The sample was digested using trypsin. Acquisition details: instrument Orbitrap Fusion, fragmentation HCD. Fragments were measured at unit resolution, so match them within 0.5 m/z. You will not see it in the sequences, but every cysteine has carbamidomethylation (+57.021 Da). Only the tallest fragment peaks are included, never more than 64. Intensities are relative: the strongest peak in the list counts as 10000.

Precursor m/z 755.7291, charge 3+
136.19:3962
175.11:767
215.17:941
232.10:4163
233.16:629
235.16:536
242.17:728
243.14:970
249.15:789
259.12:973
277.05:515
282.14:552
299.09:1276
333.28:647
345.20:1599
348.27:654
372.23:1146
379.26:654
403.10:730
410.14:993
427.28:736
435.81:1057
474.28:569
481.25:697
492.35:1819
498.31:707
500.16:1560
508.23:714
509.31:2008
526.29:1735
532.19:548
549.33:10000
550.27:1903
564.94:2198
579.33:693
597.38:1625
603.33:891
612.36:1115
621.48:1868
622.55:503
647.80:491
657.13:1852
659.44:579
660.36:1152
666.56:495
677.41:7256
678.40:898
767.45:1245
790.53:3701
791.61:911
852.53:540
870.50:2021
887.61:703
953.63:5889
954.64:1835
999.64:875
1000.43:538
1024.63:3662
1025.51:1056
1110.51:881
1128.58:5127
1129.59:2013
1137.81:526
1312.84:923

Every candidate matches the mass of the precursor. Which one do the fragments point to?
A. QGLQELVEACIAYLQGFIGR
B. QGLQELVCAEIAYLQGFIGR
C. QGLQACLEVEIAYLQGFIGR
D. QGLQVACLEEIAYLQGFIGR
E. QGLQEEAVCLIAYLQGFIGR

QGLQVACLEEIAYLQGFIGR, choice D. Matched b and y ion counts: 14 for A, 15 for B, 16 for C, 18 for D and 14 for E.

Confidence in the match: very high
Identified fragments:
175.11 → y1
232.10 → y2
345.20 → y3
492.35 → y4
549.33 → y5
677.41 → y6
790.53 → y7
953.63 → y8
1024.63 → y9
1137.81 → y10
427.28 → b4
526.29 → b5
597.38 → b6
379.26 → b7++
435.81 → b8++
999.64 → b9
1128.58 → b10
564.94 → b10++
621.48 → b11++
1312.84 → b12
657.13 → b12++
887.61 → b16++
215.17 → y2-NH3
474.28 → y4-H2O
659.44 → y6-H2O
660.36 → y6-NH3
282.14 → b3-NH3
410.14 → b4-NH3
508.23 → b5-H2O
509.31 → b5-NH3
579.33 → b6-H2O
852.53 → b8-H2O
1110.51 → b10-H2O
612.36 → b11-H2O++
647.80 → b12-H2O++
498.31 → a5
299.09 → b3 or b6++
870.50 → b8 or y15++
136.19 → immonium Y
550.27 → y5 isotope
678.40 → y6 isotope
791.61 → y7 isotope
954.64 → y8 isotope
1025.51 → y9 isotope
1129.59 → b10 isotope